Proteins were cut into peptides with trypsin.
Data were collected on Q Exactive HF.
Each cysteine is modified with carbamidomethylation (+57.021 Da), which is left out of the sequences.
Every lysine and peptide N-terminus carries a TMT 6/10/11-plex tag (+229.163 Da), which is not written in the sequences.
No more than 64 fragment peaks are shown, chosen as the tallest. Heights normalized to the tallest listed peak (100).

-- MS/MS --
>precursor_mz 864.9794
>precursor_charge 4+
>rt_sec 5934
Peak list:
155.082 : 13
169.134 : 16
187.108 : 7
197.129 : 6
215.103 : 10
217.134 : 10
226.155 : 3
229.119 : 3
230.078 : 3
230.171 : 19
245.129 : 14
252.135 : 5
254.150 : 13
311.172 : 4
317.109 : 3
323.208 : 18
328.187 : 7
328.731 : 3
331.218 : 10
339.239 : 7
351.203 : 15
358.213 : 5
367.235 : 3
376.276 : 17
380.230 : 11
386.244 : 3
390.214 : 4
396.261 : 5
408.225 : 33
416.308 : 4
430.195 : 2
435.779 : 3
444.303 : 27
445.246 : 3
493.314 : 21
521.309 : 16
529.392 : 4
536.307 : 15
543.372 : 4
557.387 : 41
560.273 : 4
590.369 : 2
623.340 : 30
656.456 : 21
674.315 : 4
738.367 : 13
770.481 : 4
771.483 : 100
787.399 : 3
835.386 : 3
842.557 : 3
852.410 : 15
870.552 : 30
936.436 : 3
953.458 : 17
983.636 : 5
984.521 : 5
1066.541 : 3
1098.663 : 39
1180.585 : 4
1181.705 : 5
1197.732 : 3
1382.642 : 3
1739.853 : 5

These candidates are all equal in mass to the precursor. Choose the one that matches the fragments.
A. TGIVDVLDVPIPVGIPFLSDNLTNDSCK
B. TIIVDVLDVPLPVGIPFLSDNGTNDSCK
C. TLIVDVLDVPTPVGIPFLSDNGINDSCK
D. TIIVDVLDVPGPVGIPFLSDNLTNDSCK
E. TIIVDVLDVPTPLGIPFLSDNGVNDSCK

Choose D, TIIVDVLDVPGPVGIPFLSDNLTNDSCK. Matched b and y ions per candidate: 11 for A, 15 for B, 14 for C, 19 for D and 14 for E.

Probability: 0.99
Fragment ions:
376.276 → y1+
536.307 → y2+
623.340 → y3+
738.367 → y4+
852.410 → y5+
953.458 → y6+
1066.541 → y7+
1180.585 → y8+
1382.642 → y10+
1739.853 → y13+
331.218 → b1+
444.303 → b2+
557.387 → b3+
656.456 → b4+
771.483 → b5+
870.552 → b6+
983.636 → b7+
1098.663 → b8+
1197.732 → b9+
835.386 → y5-NH3+
936.436 → y6-NH3+
416.308 → a2+
529.392 → a3+
842.557 → a6+
155.082 → internal PG
169.134 → internal VP-CO
187.108 → internal VD-CO
197.129 → internal VP
215.103 → internal VD
217.134 → internal PF-CO
229.119 → internal LD
230.078 → internal DN
245.129 → internal PF
252.135 → internal PGP
254.150 → internal VPG
311.172 → internal GPVG
317.109 → internal SDN
328.187 → internal IVD
351.203 → internal VPGP
358.213 → internal IPF
367.235 → internal PVGI
408.225 → internal PGPVG
430.195 → internal LSDN
445.246 → internal PFLS
521.309 → internal PGPVGI
560.273 → internal PFLSD
674.315 → internal PFLSDN
230.171 → cleaved tag